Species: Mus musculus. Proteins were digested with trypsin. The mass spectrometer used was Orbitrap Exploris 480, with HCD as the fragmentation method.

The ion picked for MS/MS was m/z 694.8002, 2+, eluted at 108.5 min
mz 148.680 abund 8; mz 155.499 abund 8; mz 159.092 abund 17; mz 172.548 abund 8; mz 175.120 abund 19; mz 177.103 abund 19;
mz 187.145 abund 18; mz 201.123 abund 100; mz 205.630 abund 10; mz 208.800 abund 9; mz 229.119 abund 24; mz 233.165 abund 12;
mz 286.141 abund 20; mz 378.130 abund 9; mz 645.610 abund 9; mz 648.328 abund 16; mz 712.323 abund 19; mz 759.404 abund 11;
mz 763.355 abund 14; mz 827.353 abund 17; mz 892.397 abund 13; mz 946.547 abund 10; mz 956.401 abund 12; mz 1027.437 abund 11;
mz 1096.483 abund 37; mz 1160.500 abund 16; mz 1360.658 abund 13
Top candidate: DIGFEDGWFM(+15.99)R
Reliability: 99%
Modified residues: oxidation on M10; Monoisotopic mass: 1387.5867 Da; Precursor mass error: -0.6 ppm; Cleavages seen: 6 of 10; Species: Mus musculus; Precursor neutral mass: 1387.586 Da
Matched peaks: 201.123 -> a2; 1096.483 -> y9-CH4SO; 229.119 -> b2; 286.141 -> b3; 175.120 -> y1; 712.323 -> y5; 827.353 -> y6; 159.092 -> imm W; 648.328 -> y5-CH4SO; 1160.500 -> y9; 763.355 -> y6-CH4SO; 892.397 -> y7-CH4SO; 956.401 -> y7